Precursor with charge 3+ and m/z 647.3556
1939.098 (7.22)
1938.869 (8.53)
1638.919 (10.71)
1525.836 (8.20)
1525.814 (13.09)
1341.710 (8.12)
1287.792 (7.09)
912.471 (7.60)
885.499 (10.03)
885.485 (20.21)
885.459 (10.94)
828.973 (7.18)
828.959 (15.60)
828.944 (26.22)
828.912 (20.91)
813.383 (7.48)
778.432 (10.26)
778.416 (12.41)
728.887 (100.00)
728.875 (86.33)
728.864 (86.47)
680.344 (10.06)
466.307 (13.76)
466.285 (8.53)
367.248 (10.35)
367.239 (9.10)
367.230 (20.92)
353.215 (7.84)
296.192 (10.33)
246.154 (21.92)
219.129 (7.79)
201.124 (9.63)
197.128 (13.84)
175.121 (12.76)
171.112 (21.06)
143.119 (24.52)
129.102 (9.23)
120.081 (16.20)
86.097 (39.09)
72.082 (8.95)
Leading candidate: AVITVPGPFEGLDRLEAR
ID confidence: 0.90
Formula: C87H142N24O26; Calculated monoisotopic mass: 1939.0527 Da; Error: -4.0 ppm; Bonds covered: 7 of 17; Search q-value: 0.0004; Source protein: Valine--tRNA ligase (valS, A0ABN8UWD8); Organism: Streptomyces globisporus; Observed mass: 1939.045 Da
Marked peaks: 72.08: Imm-V, 86.10: Imm-L/I, 120.08: Imm-F, 143.12: a2, 171.11: b2, 175.12: y1, 197.13: int. VP, 201.12: int. TV, 246.15: y2, 367.23: b4-18, 466.31: b5-18, 680.34: y12^2+, 728.88: y13^2+, 778.42: y14^2+, 828.94: y15^2+, 885.49: y16^2+, 1341.71: y12-18

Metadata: Species of origin: Streptomyces globisporus. Conditions of this sample: material: mycelium; setting: rhizosphere isolate of wild medicinal plants; medium: ISP-4 broth; time: 3 days growth; extract: intracellular proteins, tryptic digest. Cleavage enzyme: trypsin. Analysis was carried out on TripleTOF 5600.